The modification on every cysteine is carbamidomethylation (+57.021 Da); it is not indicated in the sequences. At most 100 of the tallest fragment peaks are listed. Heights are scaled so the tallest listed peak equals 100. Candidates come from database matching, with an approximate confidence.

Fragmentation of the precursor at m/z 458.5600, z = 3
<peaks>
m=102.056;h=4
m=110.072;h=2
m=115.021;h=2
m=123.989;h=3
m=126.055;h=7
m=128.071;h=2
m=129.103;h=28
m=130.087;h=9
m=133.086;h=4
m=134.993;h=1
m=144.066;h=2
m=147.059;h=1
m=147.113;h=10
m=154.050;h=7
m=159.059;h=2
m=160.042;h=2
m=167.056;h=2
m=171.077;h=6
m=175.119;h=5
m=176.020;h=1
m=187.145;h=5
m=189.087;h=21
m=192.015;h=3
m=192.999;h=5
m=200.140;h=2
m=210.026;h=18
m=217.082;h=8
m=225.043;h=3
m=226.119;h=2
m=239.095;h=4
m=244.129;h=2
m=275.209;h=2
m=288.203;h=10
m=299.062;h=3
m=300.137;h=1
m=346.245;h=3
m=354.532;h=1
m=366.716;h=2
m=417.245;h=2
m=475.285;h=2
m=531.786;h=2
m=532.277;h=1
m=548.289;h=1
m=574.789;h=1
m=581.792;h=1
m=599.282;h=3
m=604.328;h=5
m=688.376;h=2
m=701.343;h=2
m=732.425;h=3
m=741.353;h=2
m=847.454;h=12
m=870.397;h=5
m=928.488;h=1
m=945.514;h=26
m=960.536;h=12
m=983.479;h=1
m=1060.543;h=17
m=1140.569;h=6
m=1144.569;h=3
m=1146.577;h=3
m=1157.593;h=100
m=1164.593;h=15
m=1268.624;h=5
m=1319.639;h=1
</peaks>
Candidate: SEPDKERDEIR, probability 99%
PTMs: none; Intensity explained: 50%; Backbone bonds with an ion: 8 of 10; Protein match: Nuclear segregation protein (Tb10.61.2670, Q388I7); Residues: 67-77; Protein's organism: Trypanosoma brucei; Residues whose order the peaks leave open: S1-E2, K5-E6
Ion assignments: 1157.593 y9, 945.514 y7, 189.087 a2, 1060.543 y8, 288.203 y2, 217.082 b2, 1140.569 y9-NH3, 1268.624 y10-H2O, 175.119 y1, 102.056 imm. E, 244.129 DK internal, 688.376 y5, 741.353 PDKERD internal, 417.245 y3, 532.277 y4, 928.488 y7-NH3

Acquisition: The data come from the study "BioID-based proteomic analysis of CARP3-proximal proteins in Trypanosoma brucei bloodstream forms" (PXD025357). This sample is of Trypanosoma brucei origin. The sample: material: cells; time: bloodstream form. The protease here was trypsin. Note that the instrument was Q Exactive. Note that fragments of known charge are reported as if singly charged.